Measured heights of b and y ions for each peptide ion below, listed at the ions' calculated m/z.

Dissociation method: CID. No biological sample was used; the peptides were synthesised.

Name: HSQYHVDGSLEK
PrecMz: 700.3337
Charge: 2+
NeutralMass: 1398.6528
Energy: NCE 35
mz_values: [225.098, 276.155, 353.157, 374.198, 376.677, 389.239, 434.191, 442.727, 462.702, 476.271, 506.218, 516.220, 524.259, 533.293, 562.760, 588.288, 627.281, 631.804, 648.320, 653.279, 747.388, 752.347, 867.374, 884.447, 924.396, 1011.428, 1047.510, 1124.512, 1175.569, 1253.555, 1262.601]
intensity_values: [164, 85, 35, 5, 2, 51, 11, 21, 20, 17, 119, 193, 152, 1000, 68, 39, 575, 834, 364, 152, 241, 245, 738, 339, 42, 146, 353, 118, 336, 172, 180]
label: ["b2", "y2", "b3", "y7²⁺", "b6²⁺", "y3", "b7²⁺", "y8²⁺", "b8²⁺", "y4", "b9²⁺", "b4", "y9²⁺", "y5", "b10²⁺", "y10²⁺", "b11²⁺", "y11²⁺", "y6", "b5", "y7", "b6", "b7", "y8", "b8", "b9", "y9", "b10", "y10", "b11", "y11"]

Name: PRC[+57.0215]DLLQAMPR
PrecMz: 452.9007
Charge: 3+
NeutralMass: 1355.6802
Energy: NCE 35
mz_values: [175.119, 202.110, 237.628, 254.161, 265.113, 272.172, 301.658, 321.655, 358.200, 378.197, 403.212, 414.192, 442.226, 472.255, 474.249, 477.745, 529.219, 543.265, 552.270, 591.792, 602.308, 630.321, 642.303, 715.392, 755.387, 828.476, 883.445, 943.503, 954.483, 1085.523]
intensity_values: [34, 12, 13, 30, 55, 210, 222, 93, 125, 627, 332, 37, 1000, 4, 834, 335, 118, 134, 25, 18, 719, 45, 316, 41, 306, 3, 14, 1, 6, 1]
label: ["y1", "y3²⁺", "y4²⁺", "b2", "b4²⁺", "y2", "y5²⁺", "b5²⁺", "y6²⁺", "b6²⁺", "y3", "b3", "b7²⁺", "y8²⁺", "y4", "b8²⁺", "b4", "b9²⁺", "y9²⁺", "b10²⁺", "y5", "y10²⁺", "b5", "y6", "b6", "y7", "b7", "y8", "b8", "b9"]

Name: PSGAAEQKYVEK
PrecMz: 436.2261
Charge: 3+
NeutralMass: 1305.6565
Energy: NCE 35
mz_values: [147.113, 185.092, 188.116, 242.114, 269.647, 276.155, 313.151, 333.695, 375.224, 384.188, 385.196, 397.724, 462.245, 466.727, 497.764, 513.230, 516.261, 533.282, 538.287, 561.793, 580.783, 605.309, 641.289, 666.382, 769.384, 794.441, 923.483, 932.447, 994.520, 1031.516, 1065.557]
intensity_values: [38, 46, 1, 13, 10, 22, 30, 12, 27, 40, 9, 157, 3, 23, 37, 111, 24, 28, 115, 543, 32, 1000, 38, 47, 13, 20, 7, 3, 6, 2, 1]
label: ["y1", "b2", "y3²⁺", "b3", "y4²⁺", "y2", "b4", "y5²⁺", "y3", "b5", "b8²⁺", "y6²⁺", "y7²⁺", "b9²⁺", "y8²⁺", "b6", "b10²⁺", "y9²⁺", "y4", "y10²⁺", "b11²⁺", "y11²⁺", "b7", "y5", "b8", "y6", "y7", "b9", "y8", "b10", "y9"]

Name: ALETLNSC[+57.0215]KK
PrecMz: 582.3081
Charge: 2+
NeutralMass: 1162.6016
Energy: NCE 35
mz_values: [185.128, 275.208, 314.171, 318.660, 375.202, 415.219, 425.726, 435.238, 490.247, 509.255, 522.270, 528.303, 546.790, 636.313, 642.346, 729.378, 749.397, 850.445, 889.408, 979.488, 1017.503, 1092.572]
intensity_values: [204, 32, 81, 18, 27, 186, 275, 64, 965, 18, 267, 94, 300, 786, 26, 33, 569, 1000, 19, 732, 90, 8]
label: ["b2", "y2", "b3", "y5²⁺", "y6²⁺", "b4", "y7²⁺", "y3", "y8²⁺", "b9²⁺", "y4", "b5", "y9²⁺", "y5", "b6", "b7", "y6", "y7", "b8", "y8", "b9", "y9"]

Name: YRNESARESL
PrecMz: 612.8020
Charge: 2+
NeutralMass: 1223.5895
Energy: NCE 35
mz_values: [219.134, 288.161, 320.172, 325.648, 348.177, 396.198, 434.215, 439.217, 453.220, 503.739, 504.278, 531.270, 547.255, 563.257, 575.315, 650.289, 662.347, 721.326, 791.389, 877.427, 905.432, 1006.470, 1061.533]
intensity_values: [77, 2, 257, 6, 12, 2, 139, 603, 9, 738, 738, 196, 716, 736, 190, 128, 1000, 254, 276, 3, 934, 3, 5]
label: ["y2", "y5²⁺", "b2", "b5²⁺", "y3", "y7²⁺", "b3", "b7²⁺", "y8²⁺", "b8²⁺", "y4", "y9²⁺", "b9²⁺", "b4", "y5", "b5", "y6", "b6", "y7", "b7", "y8", "b8", "y9"]

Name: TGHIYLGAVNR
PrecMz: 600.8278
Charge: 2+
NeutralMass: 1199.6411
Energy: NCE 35
mz_values: [175.119, 258.648, 286.645, 289.162, 296.135, 343.187, 388.230, 396.722, 407.216, 409.219, 453.264, 459.267, 513.772, 516.289, 521.793, 550.304, 572.283, 629.373, 685.367, 742.388, 792.436, 813.425, 905.520, 912.494, 1026.537, 1042.579, 1099.601]
intensity_values: [5, 1, 1, 23, 291, 1, 32, 13, 1, 209, 4, 57, 14, 391, 899, 39, 167, 295, 257, 41, 1000, 45, 377, 33, 15, 5, 1]
label: ["y1", "y5²⁺", "b5²⁺", "y2", "b3", "b6²⁺", "y3", "y7²⁺", "b8²⁺", "b4", "y8²⁺", "y4", "b10²⁺", "y5", "y9²⁺", "y10²⁺", "b5", "y6", "b6", "b7", "y7", "b8", "y8", "b9", "b10", "y9", "y10"]

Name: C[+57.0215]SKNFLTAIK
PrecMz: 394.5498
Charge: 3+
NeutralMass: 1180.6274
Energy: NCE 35
mz_values: [147.113, 166.121, 188.586, 216.644, 245.608, 248.070, 260.197, 273.186, 319.142, 331.234, 346.721, 375.684, 376.165, 403.742, 426.208, 432.282, 461.726, 467.790, 490.208, 511.306, 518.268, 545.366, 637.276, 692.434, 750.360, 806.477, 851.408, 922.445]
intensity_values: [37, 1, 1, 64, 10, 13, 42, 33, 87, 122, 35, 307, 190, 22, 51, 1000, 29, 30, 26, 24, 31, 95, 163, 10, 28, 2, 2, 9]
label: ["y1", "y3²⁺", "b3²⁺", "y4²⁺", "b4²⁺", "b2", "y2", "y5²⁺", "b5²⁺", "y3", "y6²⁺", "b6²⁺", "b3", "y7²⁺", "b7²⁺", "y4", "b8²⁺", "y8²⁺", "b4", "y9²⁺", "b9²⁺", "y5", "b5", "y6", "b6", "y7", "b7", "b8"]

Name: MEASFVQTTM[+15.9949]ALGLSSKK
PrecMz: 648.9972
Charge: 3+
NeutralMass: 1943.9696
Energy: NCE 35
mz_values: [225.140, 261.090, 275.208, 310.192, 332.127, 362.240, 366.734, 402.253, 419.159, 449.272, 526.294, 562.356, 566.228, 619.377, 665.296, 690.382, 732.461, 763.916, 793.355, 803.499, 807.432, 842.951, 894.403, 907.472, 950.534, 995.450, 1051.582, 1142.486, 1152.629, 1280.688, 1379.756, 1383.628, 1496.712]
intensity_values: [1, 157, 1, 2, 59, 6, 1, 9, 14, 13, 27, 9, 27, 30, 11, 202, 29, 199, 28, 13, 452, 1000, 8, 638, 10, 2, 14, 1, 4, 3, 1, 1, 1]
label: ["y4²⁺", "b2", "y2", "y6²⁺", "b3", "y3", "y7²⁺", "y8²⁺", "b4", "y4", "y10²⁺", "y5", "b5", "y6", "b6", "y13²⁺", "y7", "y14²⁺", "b7", "y8", "y15²⁺", "y16²⁺", "b8", "y17²⁺", "y9", "b9", "y10", "b10", "y11", "y12", "y13", "b13", "b14"]

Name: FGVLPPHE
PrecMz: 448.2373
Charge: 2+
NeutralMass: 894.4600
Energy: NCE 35
mz_values: [148.060, 205.097, 240.116, 285.119, 296.658, 304.166, 346.192, 374.703, 374.711, 382.172, 417.250, 479.225, 514.302, 592.309, 611.355, 691.377, 748.399, 748.414]
intensity_values: [4, 100, 7, 24, 7, 376, 54, 19, 19, 39, 417, 1000, 13, 383, 4, 67, 40, 40]
label: ["y1", "b2", "y4²⁺", "y2", "y5²⁺", "b3", "y6²⁺", "y7²⁺", "b7²⁺", "y3", "b4", "y4", "b5", "y5", "b6", "y6", "y7", "b7"]